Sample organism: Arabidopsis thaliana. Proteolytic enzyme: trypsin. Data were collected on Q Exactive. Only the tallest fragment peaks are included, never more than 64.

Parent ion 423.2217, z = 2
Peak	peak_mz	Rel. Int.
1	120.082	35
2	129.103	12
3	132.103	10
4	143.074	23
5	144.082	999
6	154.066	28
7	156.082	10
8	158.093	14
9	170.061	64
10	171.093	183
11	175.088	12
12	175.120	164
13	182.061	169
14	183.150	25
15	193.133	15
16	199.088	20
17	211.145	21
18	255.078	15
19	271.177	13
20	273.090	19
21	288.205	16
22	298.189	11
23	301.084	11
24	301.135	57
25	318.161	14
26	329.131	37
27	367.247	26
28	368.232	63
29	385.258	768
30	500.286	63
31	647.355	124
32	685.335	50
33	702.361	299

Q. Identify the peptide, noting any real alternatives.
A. GC(cam)KDPIR - 98%

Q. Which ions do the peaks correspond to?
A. y1 = 175.120 | y2 = 288.205 | y3 = 385.258 | y4 = 500.286 | y1-NH3 = 158.093 | y2-NH3 = 271.177 | y3-H2O = 367.247 | y3-NH3 = 368.232 | b3-NH3 = 329.131 | a3 = 318.161

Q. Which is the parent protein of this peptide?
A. Peptide methionine sulfoxide reductase A4, chloroplastic (MSR4, P54150), residues 249 to 255; the same sequence is also encoded elsewhere (other genes: 2).

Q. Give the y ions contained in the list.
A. y1, y2, y3 and y4.